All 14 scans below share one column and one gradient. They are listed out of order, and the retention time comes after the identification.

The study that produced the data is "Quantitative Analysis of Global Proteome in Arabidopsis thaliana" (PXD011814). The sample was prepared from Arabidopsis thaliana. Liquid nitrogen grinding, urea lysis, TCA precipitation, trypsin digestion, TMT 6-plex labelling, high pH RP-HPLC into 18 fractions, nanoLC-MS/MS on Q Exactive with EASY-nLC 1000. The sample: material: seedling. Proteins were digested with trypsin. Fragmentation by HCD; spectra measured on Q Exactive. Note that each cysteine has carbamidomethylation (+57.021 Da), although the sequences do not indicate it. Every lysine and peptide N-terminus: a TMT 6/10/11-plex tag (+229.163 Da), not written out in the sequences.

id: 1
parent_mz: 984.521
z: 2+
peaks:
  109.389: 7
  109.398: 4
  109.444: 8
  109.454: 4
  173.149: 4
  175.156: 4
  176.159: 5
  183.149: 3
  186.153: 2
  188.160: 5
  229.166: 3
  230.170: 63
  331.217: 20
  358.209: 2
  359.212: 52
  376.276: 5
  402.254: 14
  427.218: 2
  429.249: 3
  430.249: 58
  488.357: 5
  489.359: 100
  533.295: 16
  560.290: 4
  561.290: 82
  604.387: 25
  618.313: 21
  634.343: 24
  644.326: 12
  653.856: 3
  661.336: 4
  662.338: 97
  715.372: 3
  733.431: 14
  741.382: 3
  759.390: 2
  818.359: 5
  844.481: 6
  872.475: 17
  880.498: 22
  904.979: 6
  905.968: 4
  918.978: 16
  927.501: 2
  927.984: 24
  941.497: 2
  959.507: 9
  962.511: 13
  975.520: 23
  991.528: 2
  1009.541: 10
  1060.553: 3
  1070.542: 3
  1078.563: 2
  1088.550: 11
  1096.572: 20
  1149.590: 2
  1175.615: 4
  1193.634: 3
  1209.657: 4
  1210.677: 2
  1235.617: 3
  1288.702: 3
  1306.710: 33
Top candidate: EAMTPLSEFEDKL, probability 99%
Ions assigned: 230.170 -> tag ion | 331.217 -> a1 | 359.212 -> b1 | 402.254 -> a2 | 427.218 -> PLSE internal | 430.249 -> b2 | 489.359 -> y2 | 533.295 -> a3 | 561.290 -> b3 | 604.387 -> y3 | 634.343 -> a4 | 644.326 -> b4-H2O | 653.856 -> y9++ | 662.338 -> b4 | 733.431 -> y4 | 741.382 -> b5-H2O | 759.390 -> b5 | 844.481 -> a6 | 872.475 -> b6 | 880.498 -> y5 | 918.978 -> b12++ | 941.497 -> b7-H2O | 959.507 -> b7 | 975.520 -> parent-H2O++ | 991.528 -> y6-H2O | 1009.541 -> y6 | 1060.553 -> a8 | 1070.542 -> b8-H2O | 1078.563 -> y7-H2O | 1088.550 -> b8 | 1096.572 -> y7 | 1209.657 -> y8 | 1235.617 -> b9 | 1288.702 -> y9-H2O | 1306.710 -> y9
Recorded at 34.3 min

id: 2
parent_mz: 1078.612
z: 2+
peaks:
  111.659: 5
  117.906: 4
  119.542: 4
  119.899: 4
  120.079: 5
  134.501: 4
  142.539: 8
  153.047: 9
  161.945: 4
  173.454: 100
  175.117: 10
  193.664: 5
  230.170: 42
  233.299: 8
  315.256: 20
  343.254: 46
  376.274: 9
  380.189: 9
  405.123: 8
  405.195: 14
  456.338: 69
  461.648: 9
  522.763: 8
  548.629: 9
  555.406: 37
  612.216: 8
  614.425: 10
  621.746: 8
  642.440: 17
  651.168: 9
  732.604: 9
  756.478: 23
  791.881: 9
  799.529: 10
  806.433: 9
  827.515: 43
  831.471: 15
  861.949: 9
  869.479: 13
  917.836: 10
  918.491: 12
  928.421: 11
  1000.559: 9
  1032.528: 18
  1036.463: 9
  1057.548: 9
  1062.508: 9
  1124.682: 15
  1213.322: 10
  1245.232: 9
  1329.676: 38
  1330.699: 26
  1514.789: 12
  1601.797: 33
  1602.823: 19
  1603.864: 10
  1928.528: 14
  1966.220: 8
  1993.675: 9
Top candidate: LLVSGGAPLSPEIEEFLR, probability 99%
Ions assigned: 120.079 -> imm(F) | 175.117 -> y1 | 230.170 -> tag ion | 315.256 -> a1 | 343.254 -> b1 | 456.338 -> b2 | 555.406 -> b3 | 642.440 -> b4 | 756.478 -> b6 | 806.433 -> y6 | 827.515 -> b7 | 1032.528 -> y8 | 1124.682 -> b10 | 1514.789 -> y14 | 1601.797 -> y15
Recorded at 36.2 min

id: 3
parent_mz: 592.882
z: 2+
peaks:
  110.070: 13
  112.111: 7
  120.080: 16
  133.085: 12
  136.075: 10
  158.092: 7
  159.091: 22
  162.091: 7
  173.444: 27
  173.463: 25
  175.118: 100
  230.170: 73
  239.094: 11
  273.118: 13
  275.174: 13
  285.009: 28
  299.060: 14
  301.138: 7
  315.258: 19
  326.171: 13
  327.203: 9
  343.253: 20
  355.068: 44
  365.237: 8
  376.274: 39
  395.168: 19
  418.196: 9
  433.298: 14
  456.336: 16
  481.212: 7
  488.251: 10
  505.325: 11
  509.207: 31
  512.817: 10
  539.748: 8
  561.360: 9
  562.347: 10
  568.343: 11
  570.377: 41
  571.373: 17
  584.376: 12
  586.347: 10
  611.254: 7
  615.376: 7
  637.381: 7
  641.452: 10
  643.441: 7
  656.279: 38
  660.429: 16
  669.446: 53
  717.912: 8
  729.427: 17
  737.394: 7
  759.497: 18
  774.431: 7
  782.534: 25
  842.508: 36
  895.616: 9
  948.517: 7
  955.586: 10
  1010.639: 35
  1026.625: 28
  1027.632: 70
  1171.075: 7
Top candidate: ILNVILDR, probability 99%
Ions assigned: 158.092 -> y1-NH3 | 175.118 -> y1 | 230.170 -> tag ion | 273.118 -> y2-NH3 | 315.258 -> a1 | 327.203 -> LNV internal | 343.253 -> b1 | 456.336 -> b2 | 570.377 -> b3 | 584.376 -> parent-NH3++ | 615.376 -> y5 | 641.452 -> a4 | 669.446 -> b4 | 729.427 -> y6 | 782.534 -> b5 | 842.508 -> y7 | 895.616 -> b6 | 1010.639 -> b7
Recorded at 33.7 min

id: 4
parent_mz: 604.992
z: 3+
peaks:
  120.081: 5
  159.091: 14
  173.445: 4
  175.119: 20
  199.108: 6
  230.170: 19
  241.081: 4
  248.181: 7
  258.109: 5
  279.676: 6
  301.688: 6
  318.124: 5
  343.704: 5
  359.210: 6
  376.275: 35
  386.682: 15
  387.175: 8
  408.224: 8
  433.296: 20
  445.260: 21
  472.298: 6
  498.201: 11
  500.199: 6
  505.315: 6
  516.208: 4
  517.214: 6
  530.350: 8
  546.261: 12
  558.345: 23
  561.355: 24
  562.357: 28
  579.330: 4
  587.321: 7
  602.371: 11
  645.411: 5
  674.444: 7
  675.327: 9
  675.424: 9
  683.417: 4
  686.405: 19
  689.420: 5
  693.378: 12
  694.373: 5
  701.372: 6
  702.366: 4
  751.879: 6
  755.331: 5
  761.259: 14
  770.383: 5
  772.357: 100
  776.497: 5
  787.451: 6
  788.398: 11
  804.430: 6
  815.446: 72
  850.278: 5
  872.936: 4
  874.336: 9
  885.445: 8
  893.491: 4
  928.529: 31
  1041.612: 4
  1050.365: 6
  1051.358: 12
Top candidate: SQLQELIPEQQDR, probability 99%
Ions assigned: 175.119 -> y1 | 230.170 -> tag ion | 258.109 -> QE internal | 386.682 -> y6++ | 445.260 -> b2 | 530.350 -> a3 | 546.261 -> y4 | 558.345 -> b3 | 686.405 -> b4 | 755.331 -> y6-NH3 | 772.357 -> y6 | 787.451 -> a5 | 815.446 -> b5 | 885.445 -> y7 | 928.529 -> b6 | 1041.612 -> b7
Recorded at 25.6 min

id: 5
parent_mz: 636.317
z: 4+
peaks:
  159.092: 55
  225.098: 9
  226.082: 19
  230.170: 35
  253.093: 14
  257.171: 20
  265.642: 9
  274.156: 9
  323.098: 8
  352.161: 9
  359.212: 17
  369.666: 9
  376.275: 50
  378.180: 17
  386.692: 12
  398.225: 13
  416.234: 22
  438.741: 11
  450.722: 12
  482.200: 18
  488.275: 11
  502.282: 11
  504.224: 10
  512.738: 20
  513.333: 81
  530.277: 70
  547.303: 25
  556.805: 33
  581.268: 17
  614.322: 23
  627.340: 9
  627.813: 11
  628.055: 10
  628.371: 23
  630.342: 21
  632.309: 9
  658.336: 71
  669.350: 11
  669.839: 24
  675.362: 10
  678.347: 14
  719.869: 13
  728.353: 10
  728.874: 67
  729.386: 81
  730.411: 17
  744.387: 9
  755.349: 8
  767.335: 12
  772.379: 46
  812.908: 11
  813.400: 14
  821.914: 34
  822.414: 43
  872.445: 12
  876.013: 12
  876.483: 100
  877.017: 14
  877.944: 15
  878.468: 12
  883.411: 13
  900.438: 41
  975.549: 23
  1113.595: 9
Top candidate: EGNQNQWTQDHVFTDHK, probability 99%
Ions assigned: 159.092 -> imm(W) | 225.098 -> DH-CO internal | 230.170 -> tag ion | 253.093 -> DH internal | 257.171 -> y2++ | 352.161 -> DHV internal | 359.212 -> b1 | 376.275 -> y1 | 398.225 -> b2-H2O | 416.234 -> b2 | 438.741 -> y5++ | 482.200 -> TQDH internal | 488.275 -> y6++ | 502.282 -> a3 | 513.333 -> y2 | 530.277 -> b3 | 556.805 -> y7++ | 614.322 -> y8++ | 630.342 -> a4 | 658.336 -> b4 | 669.350 -> y9-H2O++ | 669.839 -> y9-NH3++ | 678.347 -> y9++ | 719.869 -> y10-H2O++ | 728.874 -> y10++ | 744.387 -> a5 | 755.349 -> b5-NH3 | 772.379 -> b5 | 812.908 -> y11-H2O++ | 813.400 -> y11-NH3++ | 821.914 -> y11++ | 822.414 -> y11++ isotope | 872.445 -> a6 | 876.483 -> y5 | 883.411 -> b6-NH3 | 900.438 -> b6 | 975.549 -> y6
Recorded at 19.7 min

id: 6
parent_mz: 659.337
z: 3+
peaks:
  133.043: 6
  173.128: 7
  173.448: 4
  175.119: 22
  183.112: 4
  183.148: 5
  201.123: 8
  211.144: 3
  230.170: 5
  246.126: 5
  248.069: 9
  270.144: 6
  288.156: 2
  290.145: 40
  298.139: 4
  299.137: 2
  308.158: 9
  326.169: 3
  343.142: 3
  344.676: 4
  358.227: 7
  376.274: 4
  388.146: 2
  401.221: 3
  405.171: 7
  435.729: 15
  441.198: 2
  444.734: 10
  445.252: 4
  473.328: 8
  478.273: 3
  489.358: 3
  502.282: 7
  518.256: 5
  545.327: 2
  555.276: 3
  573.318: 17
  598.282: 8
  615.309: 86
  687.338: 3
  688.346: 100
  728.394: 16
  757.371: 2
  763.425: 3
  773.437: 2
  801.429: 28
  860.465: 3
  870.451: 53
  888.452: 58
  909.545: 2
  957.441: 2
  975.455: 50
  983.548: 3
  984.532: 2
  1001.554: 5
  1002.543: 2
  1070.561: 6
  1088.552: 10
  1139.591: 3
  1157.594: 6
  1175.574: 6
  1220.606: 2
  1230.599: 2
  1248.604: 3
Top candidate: QSGADISISCIPIDDR, probability 99%
Ions assigned: 133.043 -> imm(C(cam)) | 173.128 -> IS-CO internal | 175.119 -> y1 | 183.112 -> IS-H2O internal | 183.148 -> IP-CO internal | 201.123 -> IS internal | 211.144 -> IP internal | 230.170 -> tag ion | 248.069 -> SC internal | 270.144 -> SIS-H2O internal | 288.156 -> SIS internal | 290.145 -> y2 | 308.158 -> y5++ | 326.169 -> PID internal | 358.227 -> b1 | 388.146 -> y3-NH3 | 405.171 -> y3 | 441.198 -> PIDD internal | 502.282 -> b3 | 518.256 -> y4 | 545.327 -> a4 | 573.318 -> b4 | 598.282 -> y5-NH3 | 615.309 -> y5 | 688.346 -> b5 | 728.394 -> y6 | 757.371 -> y14-H2O++ | 773.437 -> a6 | 801.429 -> b6 | 870.451 -> b7-H2O | 957.441 -> y8-H2O | 975.455 -> y8 | 1001.554 -> b8 | 1070.561 -> b9-H2O | 1175.574 -> y10 | 1220.606 -> a10 | 1230.599 -> b10-H2O | 1248.604 -> b10
Recorded at 26.2 min

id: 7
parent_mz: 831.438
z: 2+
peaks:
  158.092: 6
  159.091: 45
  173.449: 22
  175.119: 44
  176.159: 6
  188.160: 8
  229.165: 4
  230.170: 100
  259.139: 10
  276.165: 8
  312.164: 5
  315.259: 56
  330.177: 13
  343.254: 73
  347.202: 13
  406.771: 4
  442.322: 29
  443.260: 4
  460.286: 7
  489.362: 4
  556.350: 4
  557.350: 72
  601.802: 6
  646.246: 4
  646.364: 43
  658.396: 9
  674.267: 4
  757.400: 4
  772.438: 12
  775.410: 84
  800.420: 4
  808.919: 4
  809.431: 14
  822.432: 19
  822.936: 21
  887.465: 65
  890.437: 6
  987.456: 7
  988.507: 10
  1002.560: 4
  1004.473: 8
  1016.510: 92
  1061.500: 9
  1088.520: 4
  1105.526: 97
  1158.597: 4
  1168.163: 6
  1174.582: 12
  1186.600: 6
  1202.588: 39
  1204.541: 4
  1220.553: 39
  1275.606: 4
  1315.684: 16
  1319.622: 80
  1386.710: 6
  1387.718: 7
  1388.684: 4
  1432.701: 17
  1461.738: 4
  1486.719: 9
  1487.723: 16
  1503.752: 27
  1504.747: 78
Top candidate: IVDTNDEWIATR, probability 99%
Ions assigned: 158.092 -> y1-NH3 | 159.091 -> imm(W) | 175.119 -> y1 | 230.170 -> tag ion | 259.139 -> y2-NH3 | 276.165 -> y2 | 315.259 -> a1 | 330.177 -> y3-NH3 | 343.254 -> b1 | 347.202 -> y3 | 442.322 -> b2 | 443.260 -> y4-NH3 | 460.286 -> y4 | 557.350 -> b3 | 646.364 -> y5 | 658.396 -> b4 | 757.400 -> y6-H2O | 772.438 -> b5 | 775.410 -> y6 | 822.432 -> parent-H2O++ | 822.936 -> parent-H2O++ isotope | 887.465 -> b6 | 890.437 -> y7 | 987.456 -> y8-NH3 | 988.507 -> a7 | 1004.473 -> y8 | 1016.510 -> b7 | 1105.526 -> y9 | 1202.588 -> b8 | 1220.553 -> y10 | 1315.684 -> b9 | 1319.622 -> y11 | 1386.710 -> b10 | 1387.718 -> b10 isotope
Recorded at 27.1 min

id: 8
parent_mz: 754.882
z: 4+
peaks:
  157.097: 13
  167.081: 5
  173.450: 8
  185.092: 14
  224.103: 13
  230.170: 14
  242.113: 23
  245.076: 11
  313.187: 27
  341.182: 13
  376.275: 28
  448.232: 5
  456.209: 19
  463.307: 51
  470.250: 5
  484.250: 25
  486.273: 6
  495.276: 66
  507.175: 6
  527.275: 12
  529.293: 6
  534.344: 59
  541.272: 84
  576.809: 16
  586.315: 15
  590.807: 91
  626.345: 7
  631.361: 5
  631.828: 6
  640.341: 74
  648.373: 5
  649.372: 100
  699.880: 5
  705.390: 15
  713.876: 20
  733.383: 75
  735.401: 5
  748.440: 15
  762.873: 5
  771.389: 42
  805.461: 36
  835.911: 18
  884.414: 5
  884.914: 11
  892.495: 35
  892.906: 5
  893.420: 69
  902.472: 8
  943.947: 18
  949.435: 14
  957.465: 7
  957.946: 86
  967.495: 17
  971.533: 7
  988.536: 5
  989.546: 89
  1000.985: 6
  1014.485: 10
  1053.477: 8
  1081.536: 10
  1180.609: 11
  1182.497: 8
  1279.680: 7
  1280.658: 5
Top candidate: NNAGFPHNVVFDEDEIPSGVDASK, probability 99%
Ions assigned: 157.097 -> GV internal | 167.081 -> PS-H2O internal | 185.092 -> PS internal | 224.103 -> PSG-H2O internal | 230.170 -> tag ion | 242.113 -> PSG internal | 245.076 -> DE internal | 313.187 -> NVV internal | 341.182 -> PSGV internal | 376.275 -> y1 | 448.232 -> PHNV internal | 456.209 -> PSGVD internal | 463.307 -> y2 | 484.250 -> b7++ | 486.273 -> y8-H2O++ | 495.276 -> y8++ | 507.175 -> FDED internal | 529.293 -> b3 | 534.344 -> y3 | 541.272 -> b8++ | 586.315 -> b4 | 590.807 -> b9++ | 631.361 -> y4-H2O | 631.828 -> b10-NH3++ | 640.341 -> b10++ | 649.372 -> y4 | 705.390 -> a5 | 713.876 -> b11++ | 733.383 -> b5 | 748.440 -> y5 | 762.873 -> b12-NH3++ | 771.389 -> b12++ | 805.461 -> y6 | 835.911 -> b13++ | 884.414 -> b14-H2O++ | 884.914 -> b14-NH3++ | 892.495 -> y7 | 893.420 -> b14++ | 949.435 -> b15-NH3++ | 957.946 -> b15++ | 967.495 -> b7 | 971.533 -> y8-H2O | 989.546 -> y8 | 1014.485 -> b16++ | 1081.536 -> b8 | 1180.609 -> b9 | 1279.680 -> b10
Recorded at 27.5 min

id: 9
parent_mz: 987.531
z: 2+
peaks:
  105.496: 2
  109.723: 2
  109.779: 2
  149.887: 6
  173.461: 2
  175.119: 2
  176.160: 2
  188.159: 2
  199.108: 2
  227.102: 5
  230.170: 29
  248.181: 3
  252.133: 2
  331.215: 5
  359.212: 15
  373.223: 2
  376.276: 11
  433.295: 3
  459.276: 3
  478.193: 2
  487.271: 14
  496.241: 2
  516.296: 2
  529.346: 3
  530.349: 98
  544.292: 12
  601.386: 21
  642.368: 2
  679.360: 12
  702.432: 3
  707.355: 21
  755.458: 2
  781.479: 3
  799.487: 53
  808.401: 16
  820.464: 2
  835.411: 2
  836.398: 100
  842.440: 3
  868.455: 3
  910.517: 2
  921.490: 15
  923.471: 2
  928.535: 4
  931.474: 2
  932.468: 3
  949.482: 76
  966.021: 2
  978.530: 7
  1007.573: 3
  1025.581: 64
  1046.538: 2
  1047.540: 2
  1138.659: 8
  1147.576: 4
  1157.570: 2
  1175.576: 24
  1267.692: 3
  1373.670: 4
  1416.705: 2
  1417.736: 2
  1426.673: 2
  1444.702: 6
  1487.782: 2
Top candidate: EQGYEIPEPTAPGK, probability 99%
Ions assigned: 199.108 -> PT internal | 227.102 -> PE internal | 230.170 -> tag ion | 331.215 -> a1 | 359.212 -> b1 | 376.276 -> y1 | 433.295 -> y2 | 459.276 -> a2 | 478.193 -> QGYE internal | 487.271 -> b2 | 496.241 -> PEPTA internal | 516.296 -> a3 | 530.349 -> y3 | 544.292 -> b3 | 601.386 -> y4 | 679.360 -> a4 | 702.432 -> y5 | 707.355 -> b4 | 781.479 -> y6-H2O | 799.487 -> y6 | 808.401 -> a5 | 836.398 -> b5 | 910.517 -> y7-H2O | 921.490 -> a6 | 928.535 -> y7 | 931.474 -> b6-H2O | 949.482 -> b6 | 978.530 -> parent-H2O++ | 1007.573 -> y8-H2O | 1025.581 -> y8 | 1046.538 -> b7 | 1047.540 -> b7 isotope | 1138.659 -> y9 | 1147.576 -> a8 | 1157.570 -> b8-H2O | 1175.576 -> b8 | 1373.670 -> b10 | 1444.702 -> b11 | 1487.782 -> y12
Recorded at 23.0 min

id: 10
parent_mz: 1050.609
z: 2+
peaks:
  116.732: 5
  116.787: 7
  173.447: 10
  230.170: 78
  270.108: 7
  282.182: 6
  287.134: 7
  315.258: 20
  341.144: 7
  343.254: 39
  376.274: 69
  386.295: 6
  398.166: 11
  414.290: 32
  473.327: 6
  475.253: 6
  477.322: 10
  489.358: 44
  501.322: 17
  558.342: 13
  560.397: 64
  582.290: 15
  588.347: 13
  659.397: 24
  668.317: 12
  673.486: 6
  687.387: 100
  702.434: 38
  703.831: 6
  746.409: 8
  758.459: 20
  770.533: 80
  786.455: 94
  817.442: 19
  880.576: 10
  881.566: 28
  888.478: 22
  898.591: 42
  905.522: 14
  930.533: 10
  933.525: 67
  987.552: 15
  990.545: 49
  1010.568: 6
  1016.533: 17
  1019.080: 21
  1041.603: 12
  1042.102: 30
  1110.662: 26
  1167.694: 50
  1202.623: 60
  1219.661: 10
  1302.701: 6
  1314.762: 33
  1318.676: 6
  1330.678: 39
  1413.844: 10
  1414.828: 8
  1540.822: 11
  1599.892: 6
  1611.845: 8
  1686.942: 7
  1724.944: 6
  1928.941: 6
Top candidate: LASGEVFGPDQPIALK, probability 99%
Ions assigned: 230.170 -> tag ion | 270.108 -> GPD internal | 282.182 -> PIA internal | 315.258 -> a1 | 341.144 -> PDQ internal | 343.254 -> b1 | 376.274 -> y1 | 386.295 -> a2 | 398.166 -> GPDQ internal | 414.290 -> b2 | 473.327 -> a3 | 489.358 -> y2 | 501.322 -> b3 | 558.342 -> b4 | 560.397 -> y3 | 673.486 -> y4 | 687.387 -> b5 | 758.459 -> a6 | 770.533 -> y5 | 786.455 -> b6 | 881.566 -> y6-NH3 | 898.591 -> y6 | 933.525 -> b7 | 990.545 -> b8 | 1041.603 -> parent-H2O++ | 1042.102 -> parent-NH3++ | 1110.662 -> y8 | 1167.694 -> y9 | 1202.623 -> b10 | 1314.762 -> y10 | 1330.678 -> b11 | 1413.844 -> y11 | 1540.822 -> b13 | 1599.892 -> y13 | 1611.845 -> b14 | 1686.942 -> y14 | 1724.944 -> b15
Further peaks fit a co-eluting peptide: NMITGAAQM[+15.9949]DGAILVVSGADGPMPQTK/3 at m/z 1049.88, with 475.253 -> b2 | 477.322 -> y2 | 702.434 -> y4 | 746.409 -> b5 | 817.442 -> b6 | 888.478 -> b7 | 930.533 -> y6 | 987.552 -> y7 | 1016.533 -> b8
Recorded at 31.1 min

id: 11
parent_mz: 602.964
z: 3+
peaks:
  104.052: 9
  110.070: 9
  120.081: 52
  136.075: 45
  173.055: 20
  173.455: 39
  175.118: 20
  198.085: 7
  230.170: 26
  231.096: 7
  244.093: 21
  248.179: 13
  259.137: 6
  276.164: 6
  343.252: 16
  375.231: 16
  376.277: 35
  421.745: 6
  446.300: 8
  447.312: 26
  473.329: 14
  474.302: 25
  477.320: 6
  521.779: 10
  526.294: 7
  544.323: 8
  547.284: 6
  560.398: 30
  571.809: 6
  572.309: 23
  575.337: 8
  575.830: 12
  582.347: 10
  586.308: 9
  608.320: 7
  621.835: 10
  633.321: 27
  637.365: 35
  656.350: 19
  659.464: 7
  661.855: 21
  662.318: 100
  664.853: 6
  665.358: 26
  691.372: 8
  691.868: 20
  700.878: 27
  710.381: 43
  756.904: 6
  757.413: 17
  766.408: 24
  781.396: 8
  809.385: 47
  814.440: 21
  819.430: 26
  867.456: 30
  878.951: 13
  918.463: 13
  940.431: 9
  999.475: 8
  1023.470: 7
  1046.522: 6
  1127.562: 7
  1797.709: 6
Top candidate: SETDFMTEYVVTR, probability 99%
Ions assigned: 104.052 -> imm(M) | 120.081 -> imm(F) | 136.075 -> imm(Y) | 175.118 -> y1 | 230.170 -> tag ion | 259.137 -> y2-NH3 | 276.164 -> y2 | 375.231 -> y3 | 474.302 -> y4 | 637.365 -> y5 | 662.318 -> b4 | 766.408 -> y6 | 781.396 -> a5 | 809.385 -> b5 | 867.456 -> y7 | 940.431 -> b6 | 1023.470 -> b7-H2O | 1127.562 -> y9-H2O
Recorded at 29.3 min

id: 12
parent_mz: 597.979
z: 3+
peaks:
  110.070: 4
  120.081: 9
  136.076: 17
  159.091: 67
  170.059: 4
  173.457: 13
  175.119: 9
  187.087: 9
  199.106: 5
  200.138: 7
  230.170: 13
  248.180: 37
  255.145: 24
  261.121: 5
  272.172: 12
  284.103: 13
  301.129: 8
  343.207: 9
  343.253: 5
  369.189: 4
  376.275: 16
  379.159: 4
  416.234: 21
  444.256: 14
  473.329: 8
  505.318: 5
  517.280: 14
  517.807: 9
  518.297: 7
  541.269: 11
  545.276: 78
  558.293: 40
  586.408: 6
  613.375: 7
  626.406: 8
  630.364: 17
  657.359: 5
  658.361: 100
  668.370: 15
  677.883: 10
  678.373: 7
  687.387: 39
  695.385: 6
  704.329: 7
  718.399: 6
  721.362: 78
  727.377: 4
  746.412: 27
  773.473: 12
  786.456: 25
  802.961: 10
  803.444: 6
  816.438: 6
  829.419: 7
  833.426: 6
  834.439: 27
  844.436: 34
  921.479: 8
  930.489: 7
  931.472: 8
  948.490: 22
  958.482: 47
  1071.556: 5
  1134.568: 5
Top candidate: ADEIWNIYNTAPR, probability 99%
Ions assigned: 136.076 -> imm(Y) | 159.091 -> imm(W) | 175.119 -> y1 | 230.170 -> tag ion | 255.145 -> y2-NH3 | 272.172 -> y2 | 301.129 -> WN internal | 343.207 -> y3 | 379.159 -> YNT internal | 416.234 -> b2 | 444.256 -> y4 | 517.280 -> a3 | 541.269 -> y5-NH3 | 545.276 -> b3 | 558.293 -> y5 | 630.364 -> a4 | 658.361 -> b4 | 704.329 -> y6-NH3 | 721.362 -> y6 | 816.438 -> y7-H2O | 834.439 -> y7 | 844.436 -> b5 | 930.489 -> a6 | 948.490 -> y8 | 958.482 -> b6 | 1134.568 -> y9
Recorded at 31.5 min

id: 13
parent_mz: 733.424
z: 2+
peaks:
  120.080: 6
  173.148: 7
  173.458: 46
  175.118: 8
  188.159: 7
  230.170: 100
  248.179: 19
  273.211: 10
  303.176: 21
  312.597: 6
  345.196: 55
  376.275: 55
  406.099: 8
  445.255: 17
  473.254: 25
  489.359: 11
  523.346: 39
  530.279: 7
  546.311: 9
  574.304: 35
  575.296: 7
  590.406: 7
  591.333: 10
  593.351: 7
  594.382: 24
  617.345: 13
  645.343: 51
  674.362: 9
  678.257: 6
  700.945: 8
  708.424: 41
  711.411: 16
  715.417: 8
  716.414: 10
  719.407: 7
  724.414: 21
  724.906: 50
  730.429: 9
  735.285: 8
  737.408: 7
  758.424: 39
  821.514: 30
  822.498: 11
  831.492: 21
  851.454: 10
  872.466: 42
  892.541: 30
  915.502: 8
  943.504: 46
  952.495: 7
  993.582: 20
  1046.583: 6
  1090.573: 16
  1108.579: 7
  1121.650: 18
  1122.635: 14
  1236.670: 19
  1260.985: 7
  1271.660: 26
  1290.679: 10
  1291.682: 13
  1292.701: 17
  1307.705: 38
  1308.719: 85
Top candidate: DQTALNAFK, probability 99%
Ions assigned: 120.080 -> imm(F) | 230.170 -> tag ion | 345.196 -> b1 | 376.275 -> y1 | 445.255 -> a2 | 473.254 -> b2 | 523.346 -> y2 | 546.311 -> a3 | 574.304 -> b3 | 594.382 -> y3 | 617.345 -> a4 | 645.343 -> b4 | 708.424 -> y4 | 724.414 -> parent-H2O++ | 724.906 -> parent-NH3++ | 730.429 -> a5 | 758.424 -> b5 | 821.514 -> y5 | 872.466 -> b6 | 892.541 -> y6 | 943.504 -> b7 | 993.582 -> y7 | 1090.573 -> b8 | 1121.650 -> y8
Recorded at 24.3 min

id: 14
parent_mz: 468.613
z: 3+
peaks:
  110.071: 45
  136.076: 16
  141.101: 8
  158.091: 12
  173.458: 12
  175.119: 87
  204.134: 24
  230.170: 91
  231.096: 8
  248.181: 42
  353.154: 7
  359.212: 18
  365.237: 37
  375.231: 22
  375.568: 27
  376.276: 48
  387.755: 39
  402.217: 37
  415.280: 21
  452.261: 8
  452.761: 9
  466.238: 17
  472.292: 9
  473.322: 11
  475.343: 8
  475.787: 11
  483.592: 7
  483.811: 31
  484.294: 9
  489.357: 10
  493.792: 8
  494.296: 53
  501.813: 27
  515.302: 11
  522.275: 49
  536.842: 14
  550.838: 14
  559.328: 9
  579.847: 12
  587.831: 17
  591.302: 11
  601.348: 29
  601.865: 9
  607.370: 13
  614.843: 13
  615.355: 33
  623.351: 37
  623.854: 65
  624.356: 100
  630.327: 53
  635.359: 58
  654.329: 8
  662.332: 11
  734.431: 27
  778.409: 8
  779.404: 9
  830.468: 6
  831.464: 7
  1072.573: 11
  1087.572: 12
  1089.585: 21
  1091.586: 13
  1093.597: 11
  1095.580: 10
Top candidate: GDIDKIER, probability 99%
Ions assigned: 158.091 -> y1-NH3 | 175.119 -> y1 | 230.170 -> tag ion | 387.755 -> y4++ | 402.217 -> b2 | 494.296 -> b5++ | 501.813 -> y6++ | 515.302 -> b3 | 550.838 -> b6++ | 559.328 -> y7++ | 615.355 -> b7++ | 630.327 -> b4
Recorded at 17.1 min